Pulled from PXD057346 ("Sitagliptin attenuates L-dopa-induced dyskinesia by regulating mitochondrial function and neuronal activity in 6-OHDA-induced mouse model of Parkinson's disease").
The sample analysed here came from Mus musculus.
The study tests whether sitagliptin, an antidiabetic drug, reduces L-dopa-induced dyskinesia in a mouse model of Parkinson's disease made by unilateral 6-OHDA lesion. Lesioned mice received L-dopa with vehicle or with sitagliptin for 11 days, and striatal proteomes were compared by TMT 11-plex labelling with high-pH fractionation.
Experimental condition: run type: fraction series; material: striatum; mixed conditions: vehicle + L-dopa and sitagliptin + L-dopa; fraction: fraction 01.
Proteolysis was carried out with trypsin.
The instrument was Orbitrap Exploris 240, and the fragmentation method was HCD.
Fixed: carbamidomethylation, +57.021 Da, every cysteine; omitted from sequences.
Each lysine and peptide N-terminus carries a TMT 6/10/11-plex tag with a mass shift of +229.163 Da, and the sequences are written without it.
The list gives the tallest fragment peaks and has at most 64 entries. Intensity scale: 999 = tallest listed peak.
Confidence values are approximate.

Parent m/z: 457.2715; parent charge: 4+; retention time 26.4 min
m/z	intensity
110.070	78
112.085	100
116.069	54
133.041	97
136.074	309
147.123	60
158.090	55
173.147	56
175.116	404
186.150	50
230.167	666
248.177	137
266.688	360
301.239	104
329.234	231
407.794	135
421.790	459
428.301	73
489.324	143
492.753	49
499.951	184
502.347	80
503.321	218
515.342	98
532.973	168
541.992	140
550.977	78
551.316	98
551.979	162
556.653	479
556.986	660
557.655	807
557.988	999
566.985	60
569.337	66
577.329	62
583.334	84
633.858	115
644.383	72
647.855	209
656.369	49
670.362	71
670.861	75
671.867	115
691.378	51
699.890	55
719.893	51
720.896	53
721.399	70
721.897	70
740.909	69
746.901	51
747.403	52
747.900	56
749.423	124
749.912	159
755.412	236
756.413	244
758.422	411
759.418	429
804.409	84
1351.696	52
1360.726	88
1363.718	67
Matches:
- VVGKYCEKR (confidence 0.99)
PTMs: only the fixed ones; Calculated mass: 1825.0853 Da; Error: -15.5 ppm; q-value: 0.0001; Stretches of unproven order: G3-K4
Fragment matches: 175.116 [y1+], 266.688 [y2++], 492.753 [y5++], 699.890 [y7++], 749.423 [y8++], 499.951 [y8+++], 329.234 [b1+], 428.301 [b2+], 421.790 [b4++], 503.321 [b5++], 583.334 [b6++], 647.855 [b7++], 158.090 [y1-NH3+], 515.342 [y2-NH3+], 644.383 [y3-NH3+], 804.409 [y4-NH3+], 691.378 [y7-NH3++], 740.909 [y8-NH3++], 301.239 [a1+], 112.085 [immonium R-NH3], 133.041 [immonium C(cam)], 136.074 [immonium Y], 230.167 [tag ion]